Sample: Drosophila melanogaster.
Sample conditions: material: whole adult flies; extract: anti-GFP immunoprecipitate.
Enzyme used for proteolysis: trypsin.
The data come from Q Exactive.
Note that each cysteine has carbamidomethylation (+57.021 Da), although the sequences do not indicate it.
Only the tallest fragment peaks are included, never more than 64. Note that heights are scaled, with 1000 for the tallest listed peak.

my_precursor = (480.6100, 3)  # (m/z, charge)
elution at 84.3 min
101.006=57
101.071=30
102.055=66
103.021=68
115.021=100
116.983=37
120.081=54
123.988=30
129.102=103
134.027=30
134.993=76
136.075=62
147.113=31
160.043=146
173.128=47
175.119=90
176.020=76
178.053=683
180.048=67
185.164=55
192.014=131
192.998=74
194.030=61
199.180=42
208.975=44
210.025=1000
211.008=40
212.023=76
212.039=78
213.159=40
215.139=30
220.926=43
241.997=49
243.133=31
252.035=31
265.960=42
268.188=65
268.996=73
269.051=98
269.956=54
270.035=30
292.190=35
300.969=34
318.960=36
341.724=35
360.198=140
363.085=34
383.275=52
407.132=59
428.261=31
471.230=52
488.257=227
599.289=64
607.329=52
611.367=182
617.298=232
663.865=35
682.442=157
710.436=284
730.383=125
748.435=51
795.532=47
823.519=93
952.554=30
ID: LIRPMVLEQGQR (prob. 99%)
Calculated mass: 1438.8079 Da | Bond coverage: 9 of 11 | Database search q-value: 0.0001 | Order taken from the database: P4-M5, G10-Q11
What each peak is: y1 175.119; y3 360.198; y4 488.257; y5 617.298; y6 730.383; y10++ 607.329; y11++ 663.865; b3 383.275; b5 611.367; b6 710.436; b7 823.519; b8 952.554; y4-NH3 471.230; y5-H2O 599.289; a2 199.180; a6 682.442; immonium Q 101.071; immonium E 102.055